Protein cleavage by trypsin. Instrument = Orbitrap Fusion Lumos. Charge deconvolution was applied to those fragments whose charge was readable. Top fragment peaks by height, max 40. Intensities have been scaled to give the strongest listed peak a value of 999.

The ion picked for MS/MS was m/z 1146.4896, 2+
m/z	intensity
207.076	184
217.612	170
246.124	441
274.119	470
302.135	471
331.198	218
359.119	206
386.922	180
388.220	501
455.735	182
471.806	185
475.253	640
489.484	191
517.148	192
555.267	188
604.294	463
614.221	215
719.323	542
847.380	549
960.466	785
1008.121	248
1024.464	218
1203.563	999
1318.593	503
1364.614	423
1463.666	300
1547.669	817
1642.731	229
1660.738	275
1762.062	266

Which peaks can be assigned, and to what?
{"y3": 331.198, "y4": 388.220, "y5": 475.253, "y6": 604.294, "y7": 719.323, "y8": 847.380, "y9": 960.466, "y11": 1203.563, "y12": 1318.593, "y14": 1547.669, "y15": 1660.738, "b2": 274.119, "y15-18": 1642.731, "b5-18": 614.221, "a2": 246.124, "internal-NDE": 359.119}

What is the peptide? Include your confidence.
SWNDELNDDGWIQDESGPSK
Est. probability: 0.99